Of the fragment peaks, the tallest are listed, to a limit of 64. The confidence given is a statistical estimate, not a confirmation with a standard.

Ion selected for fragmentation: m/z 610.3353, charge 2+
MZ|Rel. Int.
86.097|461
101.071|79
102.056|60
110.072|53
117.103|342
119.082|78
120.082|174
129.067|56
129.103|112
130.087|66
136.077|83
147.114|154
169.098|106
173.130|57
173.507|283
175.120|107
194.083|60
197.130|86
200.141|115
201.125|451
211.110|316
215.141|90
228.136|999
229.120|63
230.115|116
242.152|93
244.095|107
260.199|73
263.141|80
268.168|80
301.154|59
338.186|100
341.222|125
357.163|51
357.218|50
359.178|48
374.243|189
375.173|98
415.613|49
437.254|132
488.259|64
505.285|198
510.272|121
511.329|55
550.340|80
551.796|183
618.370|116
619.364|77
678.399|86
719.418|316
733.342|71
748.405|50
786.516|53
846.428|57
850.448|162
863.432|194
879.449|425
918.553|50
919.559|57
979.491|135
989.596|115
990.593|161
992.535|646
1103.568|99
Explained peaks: y1 +K = 147.11; y2 +I = 260.20; y3 +N = 374.24; y4 +M = 505.29; y5 +L = 618.37; y6 +T = 719.42; y7 +C(+57.02) = 879.45; y8 +L = 992.54; b2 +VQ = 228.14; b3 +L = 341.22; b7 = 846.43; y1-H2O = 129.10; y1-NH3 = 130.09; y3-NH3 = 357.22; y4-NH3 = 488.26; y9-NH3 = 1103.57; y9-H2O^2 = 551.80; b2-NH3 = 211.11; a2 = 200.14; int. TL-H2O = 197.13; int. TL = 215.14; int. QL = 242.15; int. LC(+57.02)T-H2O = 357.16; int. LMN = 359.18; int. LC(+57.02)T = 375.17; imm L/I = 86.10; imm Q = 101.07
Ranked matches:
  VQLC(+57.02)TLMNIK	almost certain
Modifications: carbamidomethylation on C4
Elemental formula: C52H94N14O15S2
Intensity explained: 56%
Cleavages seen: 8 of 9
Taxon: Saccharomyces cerevisiae
Neutral mass: 1218.656 Da

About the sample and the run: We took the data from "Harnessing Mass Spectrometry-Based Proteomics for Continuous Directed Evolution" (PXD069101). Sample source (organism): Saccharomyces cerevisiae. Yeast OrthoRep populations carrying the Arabidopsis methionine synthases AtMS1 or AtMS2 were continuously evolved under rising selenomethionine in methionine-free medium. Label-free untargeted proteomics compared evolved with unevolved (starter) populations of each enzyme to assess target enzyme abundance and host methionine metabolic adaptation. Conditions of this sample: method: nano C18 LC, Orbitrap Fusion DDA, label-free. enzyme=trypsin. Fragment ions were generated by HCD.